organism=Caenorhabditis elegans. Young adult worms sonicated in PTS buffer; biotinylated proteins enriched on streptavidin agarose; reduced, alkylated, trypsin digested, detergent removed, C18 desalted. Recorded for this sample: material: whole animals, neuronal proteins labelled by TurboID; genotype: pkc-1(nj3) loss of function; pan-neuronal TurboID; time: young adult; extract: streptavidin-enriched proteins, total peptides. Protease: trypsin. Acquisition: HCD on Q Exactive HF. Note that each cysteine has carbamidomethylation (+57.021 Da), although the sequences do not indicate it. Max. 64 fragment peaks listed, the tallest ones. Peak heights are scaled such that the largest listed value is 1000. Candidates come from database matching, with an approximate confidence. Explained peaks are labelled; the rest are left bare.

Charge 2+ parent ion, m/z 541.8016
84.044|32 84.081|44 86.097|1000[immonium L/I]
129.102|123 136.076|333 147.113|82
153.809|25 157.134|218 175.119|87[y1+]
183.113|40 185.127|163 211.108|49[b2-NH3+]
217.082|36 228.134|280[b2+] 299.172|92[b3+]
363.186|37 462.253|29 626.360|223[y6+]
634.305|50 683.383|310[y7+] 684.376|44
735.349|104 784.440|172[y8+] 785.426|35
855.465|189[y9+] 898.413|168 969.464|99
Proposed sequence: LNATGPGPISR
Confidence: 99%
Error: +0.6 ppm | Backbone bonds with an ion: 5 of 10 | Source protein: Host cell factor homolog hcf-1 (hcf-1, G5EC23) | Taxon: Caenorhabditis elegans | Observed mass: 1081.589 Da | Order not shown by the fragments: L1-N2, P6-S10